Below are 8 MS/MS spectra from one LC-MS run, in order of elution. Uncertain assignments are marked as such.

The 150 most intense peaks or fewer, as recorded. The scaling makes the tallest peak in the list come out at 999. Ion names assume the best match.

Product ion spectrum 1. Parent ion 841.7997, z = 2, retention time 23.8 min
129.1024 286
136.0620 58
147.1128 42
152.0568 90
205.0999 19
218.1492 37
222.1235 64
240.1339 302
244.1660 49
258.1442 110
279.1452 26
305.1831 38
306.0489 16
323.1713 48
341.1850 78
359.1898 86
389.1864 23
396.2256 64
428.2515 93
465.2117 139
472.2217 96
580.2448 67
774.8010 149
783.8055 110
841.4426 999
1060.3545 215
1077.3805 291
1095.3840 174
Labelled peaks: b2-H2O (240.1339), y1-H2O (129.1024), y10-H3PO4 (1095.3840), y4 (465.2117), b2 (258.1442), b4-H2O (472.2217), b3 (359.1898), b3-H2O (341.1850), y5 (580.2448), y1 (147.1128), y3 (305.1831), y2 (218.1492)
First choice: EKTMSS[Phospho]DDEDC[Carbamidomethyl]SAK (prob. 0.75); EKTMS[Phospho]SDDEDC[Carbamidomethyl]SAK (prob. 0.25)

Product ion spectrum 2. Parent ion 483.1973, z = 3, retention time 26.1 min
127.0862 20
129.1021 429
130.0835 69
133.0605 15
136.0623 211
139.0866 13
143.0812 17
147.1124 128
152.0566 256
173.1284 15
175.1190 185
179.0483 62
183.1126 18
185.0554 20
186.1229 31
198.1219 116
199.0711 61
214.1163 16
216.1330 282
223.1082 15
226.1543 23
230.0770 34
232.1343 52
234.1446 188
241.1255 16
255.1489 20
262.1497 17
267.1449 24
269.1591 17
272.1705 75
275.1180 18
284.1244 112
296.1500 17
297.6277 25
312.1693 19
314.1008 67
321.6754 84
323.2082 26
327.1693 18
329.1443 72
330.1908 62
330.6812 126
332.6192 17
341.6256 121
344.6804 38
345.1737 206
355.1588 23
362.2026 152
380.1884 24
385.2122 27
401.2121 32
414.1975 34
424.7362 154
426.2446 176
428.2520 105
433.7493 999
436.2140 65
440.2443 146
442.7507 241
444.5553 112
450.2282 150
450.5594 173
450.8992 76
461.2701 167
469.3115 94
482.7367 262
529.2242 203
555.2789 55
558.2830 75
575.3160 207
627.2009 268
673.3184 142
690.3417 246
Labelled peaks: y1-H2O (129.1021), y2-H2O (216.1330), b5 (627.2009), y6 (690.3417), y5 (575.3160), y3-NH3 (345.1737), b5-H3PO4 (529.2242), y2 (234.1446), y4 (461.2701), y3 (362.2026), y6-NH3 (673.3184), y1 (147.1124), b2-H3PO4 (198.1219), y5-NH3 (558.2830), int DNV (329.1443), y1-NH3 (130.0835), b5^2+ (314.1008), b4-H3PO4 (414.1975), b3-H3PO4^2+ (143.0812)
First choice: S[Phospho]KSEDMDNVQSK (prob. 0.65); SKS[Phospho]EDMDNVQSK (prob. 0.35)

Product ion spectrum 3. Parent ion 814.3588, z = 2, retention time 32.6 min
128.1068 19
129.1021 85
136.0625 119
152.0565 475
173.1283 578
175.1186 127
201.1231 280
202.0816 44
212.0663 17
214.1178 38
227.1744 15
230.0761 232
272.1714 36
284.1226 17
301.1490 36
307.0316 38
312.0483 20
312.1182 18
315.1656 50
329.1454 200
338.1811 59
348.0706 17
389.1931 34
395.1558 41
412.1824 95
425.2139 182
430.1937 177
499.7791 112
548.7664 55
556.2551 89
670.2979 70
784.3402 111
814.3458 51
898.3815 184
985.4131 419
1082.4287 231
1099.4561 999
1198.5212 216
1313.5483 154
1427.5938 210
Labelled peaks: y9 (1099.4561), a2 (173.1283), y8 (985.4131), b2 (201.1231), int ND (230.0761), y9-NH3 (1082.4287), y10 (1198.5212), y12 (1427.5938), int VND (329.1454), y7 (898.3815), y3 (425.2139), b4 (430.1937), y11 (1313.5483), y1 (175.1186), y6 (784.3402), b4-H2O (412.1824), y4 (556.2551), y5 (670.2979), y2 (338.1811), b3 (315.1656), int NS (202.0816), int VN (214.1178), int VNS (301.1490)
First choice: TVNDVNSNNNMSYR (prob. 0.99)
Cleavages seen: 12 of 13 | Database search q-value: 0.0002

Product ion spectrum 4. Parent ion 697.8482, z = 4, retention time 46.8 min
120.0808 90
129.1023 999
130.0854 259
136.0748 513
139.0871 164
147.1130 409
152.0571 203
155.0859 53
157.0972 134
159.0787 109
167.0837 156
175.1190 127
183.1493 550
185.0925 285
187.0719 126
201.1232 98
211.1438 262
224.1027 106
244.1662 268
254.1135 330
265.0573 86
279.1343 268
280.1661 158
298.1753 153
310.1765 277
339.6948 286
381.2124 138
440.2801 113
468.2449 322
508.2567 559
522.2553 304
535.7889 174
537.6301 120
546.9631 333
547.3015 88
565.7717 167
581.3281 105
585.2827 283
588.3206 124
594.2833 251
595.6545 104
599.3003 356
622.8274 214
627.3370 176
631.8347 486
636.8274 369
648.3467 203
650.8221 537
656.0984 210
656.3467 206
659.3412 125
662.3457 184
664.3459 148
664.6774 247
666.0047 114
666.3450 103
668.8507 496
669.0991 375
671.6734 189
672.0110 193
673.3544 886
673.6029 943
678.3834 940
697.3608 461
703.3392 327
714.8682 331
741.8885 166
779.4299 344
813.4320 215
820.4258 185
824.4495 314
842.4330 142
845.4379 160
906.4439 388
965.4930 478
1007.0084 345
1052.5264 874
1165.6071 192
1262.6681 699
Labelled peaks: y1-H2O (129.1023), p-H3PO4^4+ isotope (673.6029), y6 (678.3834), p-H3PO4^4+ (673.3544), y10 (1052.5264), y12 (1262.6681), int PL-CO (183.1493), b14-H3PO4^2+ (650.8221), immonium Y (136.0748), y12^2+ (631.8347), y9 (965.4930), y1 (147.1130), b10-H3PO4 (906.4439), b21-H3PO4^2+ (1007.0084), y7 (779.4299), b15-H3PO4^2+ (714.8682), b3-H3PO4 (254.1135), y4 (468.2449), y16^2+ (824.4495), b11-H3PO4^2+ (522.2553), y6^2+ (339.6948), int PS (185.0925), y2 (310.1765), int PL (211.1438), y1-NH3 (130.0854), b13-H3PO4^2+ (594.2833), y12-H2O^2+ (622.8274), y26^4+ (656.0984), y26^4+ isotope (656.3467), y11 (1165.6071), b12-H3PO4^2+ (565.7717), int PLS-H2O (280.1661), b2-H3PO4 (167.0837), int PLS (298.1753), y3 (381.2124), int VG (157.0972), int GE (187.0719), y5 (581.3281), y17^3+ (595.6545), int LS (201.1232), b2 (265.0573)
First choice: S[Phospho]PSGDRPAVGHSGLKPLSGETPLSAYK (prob. 0.75); SPS[Phospho]GDRPAVGHSGLKPLSGETPLSAYK (prob. 0.25)

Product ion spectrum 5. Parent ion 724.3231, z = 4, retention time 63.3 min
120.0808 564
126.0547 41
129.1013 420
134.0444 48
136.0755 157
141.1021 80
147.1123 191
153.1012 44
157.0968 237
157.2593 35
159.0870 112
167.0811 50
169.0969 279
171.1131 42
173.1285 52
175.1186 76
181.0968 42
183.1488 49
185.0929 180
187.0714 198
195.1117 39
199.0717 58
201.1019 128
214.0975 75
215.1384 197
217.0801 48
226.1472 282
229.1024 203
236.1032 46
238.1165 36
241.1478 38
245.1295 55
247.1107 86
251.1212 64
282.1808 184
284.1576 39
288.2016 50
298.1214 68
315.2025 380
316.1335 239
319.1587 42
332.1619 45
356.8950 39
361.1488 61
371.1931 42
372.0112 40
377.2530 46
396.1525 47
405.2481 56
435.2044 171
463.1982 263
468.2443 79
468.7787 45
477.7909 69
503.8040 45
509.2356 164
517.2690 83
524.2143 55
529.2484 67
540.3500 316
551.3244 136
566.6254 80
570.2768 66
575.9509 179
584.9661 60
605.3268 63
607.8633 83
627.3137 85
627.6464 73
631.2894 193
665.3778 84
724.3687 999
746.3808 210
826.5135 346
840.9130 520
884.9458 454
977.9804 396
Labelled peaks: immonium F (120.0808), y1-H2O (129.1013), y3 (315.2025), y8 (826.5135), y5 (540.3500), b4 (463.1982), b3 (316.1335), a2 (157.0968), b6 (631.2894), y1 (147.1123), int PAL (282.1808), b2 (185.0929), a4 (435.2044), y10^2+ (551.3244), y12^2+ (665.3778), y11^2+ (607.8633), int PALGE (468.2443), y9^2+ (477.7909), b3-H2O (298.1214), y8-NH3^2+ (405.2481), b2-H2O (167.0811), y9-H2O^2+ (468.7787), int ALGE (371.1931)
First choice: SPMFPALGEAS[Phospho]S[Phospho]DDDLFQSAKPKPAK (prob. 0.90)
Cleavages seen: 12 of 25 | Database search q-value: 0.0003

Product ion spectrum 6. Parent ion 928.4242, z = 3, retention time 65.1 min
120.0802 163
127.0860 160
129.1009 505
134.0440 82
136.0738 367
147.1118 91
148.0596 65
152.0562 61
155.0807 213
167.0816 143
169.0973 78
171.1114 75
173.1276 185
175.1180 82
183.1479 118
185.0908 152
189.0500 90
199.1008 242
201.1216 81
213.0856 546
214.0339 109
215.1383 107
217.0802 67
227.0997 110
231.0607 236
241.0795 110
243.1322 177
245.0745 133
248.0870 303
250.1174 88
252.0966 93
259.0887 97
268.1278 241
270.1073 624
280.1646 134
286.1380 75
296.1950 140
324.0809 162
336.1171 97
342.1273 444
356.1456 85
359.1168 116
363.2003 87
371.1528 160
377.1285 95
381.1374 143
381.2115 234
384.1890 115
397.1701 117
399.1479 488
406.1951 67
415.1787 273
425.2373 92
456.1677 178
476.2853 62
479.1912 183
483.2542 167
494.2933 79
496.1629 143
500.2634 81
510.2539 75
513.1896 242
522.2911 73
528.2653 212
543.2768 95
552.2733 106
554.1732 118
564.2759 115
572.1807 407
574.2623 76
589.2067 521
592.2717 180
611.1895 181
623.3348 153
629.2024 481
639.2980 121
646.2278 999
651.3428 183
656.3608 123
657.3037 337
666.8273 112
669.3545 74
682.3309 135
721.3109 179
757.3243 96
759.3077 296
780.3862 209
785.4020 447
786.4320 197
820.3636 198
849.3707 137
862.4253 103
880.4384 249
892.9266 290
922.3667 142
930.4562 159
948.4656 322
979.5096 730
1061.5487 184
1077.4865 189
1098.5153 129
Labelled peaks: y6 (646.2278), b9-H3PO4 (979.5096), int GPD (270.1073), y5 (589.2067), int GPDE (399.1479), y6-NH3 (629.2024), int PDE (342.1273), y5-NH3 (572.1807), immonium Y (136.0738), int PSTELE (657.3037), y2 (248.0870), y7 (759.3077), int PSTE (415.1787), b8-H3PO4 (880.4384), b3-H3PO4 (268.1278), y2-NH3 (231.0607), b4-H3PO4 (381.2115), int PSTEL (528.2653), b9 (1077.4865), b4 (479.1912), b5 (592.2717), b6 (721.3109), int PDEN (456.1677), b6-H3PO4 (623.3348), y8 (922.3667), b7 (849.3707), y3-H2O (359.1168), a5 (564.2759), y3 (377.1285), y1 (134.0440), b5-H3PO4 (494.2933), b5-H2O (574.2623), int PST (286.1380), int LEY (406.1951)
First choice: T[Phospho]PSLLEQEVKPSTELEYLGPDEND (prob. 0.70); TPS[Phospho]LLEQEVKPSTELEYLGPDEND (prob. 0.25)

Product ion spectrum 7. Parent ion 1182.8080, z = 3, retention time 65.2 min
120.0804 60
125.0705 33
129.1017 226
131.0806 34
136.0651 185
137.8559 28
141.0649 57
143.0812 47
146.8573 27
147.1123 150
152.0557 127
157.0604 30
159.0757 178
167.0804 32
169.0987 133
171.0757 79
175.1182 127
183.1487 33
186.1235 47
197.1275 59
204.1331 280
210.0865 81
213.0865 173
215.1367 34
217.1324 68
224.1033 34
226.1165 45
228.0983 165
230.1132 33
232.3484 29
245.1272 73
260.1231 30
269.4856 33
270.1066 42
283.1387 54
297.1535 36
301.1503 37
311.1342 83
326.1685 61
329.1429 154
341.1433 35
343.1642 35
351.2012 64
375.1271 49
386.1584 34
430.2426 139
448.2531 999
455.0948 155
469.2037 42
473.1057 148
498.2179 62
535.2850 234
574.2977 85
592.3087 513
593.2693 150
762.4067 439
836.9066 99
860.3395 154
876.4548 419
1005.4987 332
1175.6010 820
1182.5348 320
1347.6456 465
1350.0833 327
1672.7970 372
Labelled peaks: y4 (448.2531), y12 (1175.6010), y6 (592.3087), y14 (1347.6456), y8 (762.4067), y9 (876.4548), y17 (1672.7970), y10 (1005.4987), y2 (204.1331), y5 (535.2850), y1-H2O (129.1017), b2 (159.0757), int DP (213.0865), b3-H2O (228.0983), b4-H2O (329.1429), y1 (147.1123), y4-H2O (430.2426), y17^2+ (836.9066), y6-H2O (574.2977), int PF (245.1272), int PF-CO (217.1324), y3 (351.2012), int PDLGD (498.2179), int PDL (326.1685), immonium F (120.0804), b2-H2O (141.0649), y2-H2O (186.1235), a2 (131.0806), int TGT (260.1231)
First choice: ASSTGTES[Phospho]S[Phospho]DDFEERDPDLGDGLENGLGSPFGK (prob. 0.20); ASSTGT[Phospho]ESS[Phospho]DDFEERDPDLGDGLENGLGSPFGK (prob. 0.10); ASS[Phospho]TGTESS[Phospho]DDFEERDPDLGDGLENGLGSPFGK (prob. 0.10); ASS[Phospho]TGTES[Phospho]SDDFEERDPDLGDGLENGLGSPFGK (prob. 0.10)

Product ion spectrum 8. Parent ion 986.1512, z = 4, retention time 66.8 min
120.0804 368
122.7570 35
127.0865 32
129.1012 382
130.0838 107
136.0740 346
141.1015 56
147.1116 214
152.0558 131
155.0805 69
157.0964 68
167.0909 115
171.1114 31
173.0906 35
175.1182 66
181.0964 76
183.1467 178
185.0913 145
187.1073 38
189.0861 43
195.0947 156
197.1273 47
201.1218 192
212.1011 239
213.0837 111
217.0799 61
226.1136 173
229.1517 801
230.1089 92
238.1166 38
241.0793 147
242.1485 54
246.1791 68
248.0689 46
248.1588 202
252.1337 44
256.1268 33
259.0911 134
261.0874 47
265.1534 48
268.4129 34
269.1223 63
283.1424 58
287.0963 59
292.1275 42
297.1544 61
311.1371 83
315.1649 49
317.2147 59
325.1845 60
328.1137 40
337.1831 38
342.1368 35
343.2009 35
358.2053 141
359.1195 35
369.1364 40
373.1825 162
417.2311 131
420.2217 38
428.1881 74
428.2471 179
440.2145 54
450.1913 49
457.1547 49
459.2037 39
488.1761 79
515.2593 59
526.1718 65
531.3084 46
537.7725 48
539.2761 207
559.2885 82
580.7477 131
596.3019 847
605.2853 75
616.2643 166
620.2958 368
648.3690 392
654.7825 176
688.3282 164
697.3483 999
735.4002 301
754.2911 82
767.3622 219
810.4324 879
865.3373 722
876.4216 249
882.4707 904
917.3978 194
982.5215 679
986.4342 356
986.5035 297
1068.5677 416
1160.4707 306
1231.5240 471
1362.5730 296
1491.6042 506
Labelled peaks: y6 (697.3483), y7 (810.4324), y5 (596.3019), y9 (982.5215), b13 (1491.6042), b11 (1231.5240), y1-H2O (129.1012), immonium Y (136.0740), b10 (1160.4707), b12 (1362.5730), y1 (147.1116), y4 (539.2761), y2 (248.1588), b8 (917.3978), b4 (428.2471), b11^2+ (616.2643), b6 (688.3282), int EE-H2O (241.0793), y3-H2O (358.2053), int EE (259.0911), b10^2+ (580.7477), y1-NH3 (130.0838), b5 (559.2885), int TA-H2O (155.0805), b3-H2O (297.1544), int LQ (242.1485), b3 (315.1649), b8-H2O^2+ (450.1913), int ME (261.0874), int YQ (292.1275), b8^2+ (459.2037), int END (359.1195), int TA (173.0906)
First choice: KGELMENDQDAMEYS[Phospho]S[Phospho]EEEEVDLQTALTGYQTK (prob. 0.50); KGELMENDQDAMEY[Phospho]S[Phospho]SEEEEVDLQTALTGYQTK (prob. 0.25); KGELMENDQDAMEY[Phospho]SS[Phospho]EEEEVDLQTALTGYQTK (prob. 0.20)

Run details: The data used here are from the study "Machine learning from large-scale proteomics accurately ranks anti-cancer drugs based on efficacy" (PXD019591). Sample species: Homo sapiens. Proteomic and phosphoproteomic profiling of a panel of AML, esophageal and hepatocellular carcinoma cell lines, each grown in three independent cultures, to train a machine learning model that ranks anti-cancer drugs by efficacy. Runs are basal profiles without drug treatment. Experimental condition: material: cancer cell line. Proteins were proteolysed with trypsin. Acquisition was done on Q Exactive Plus.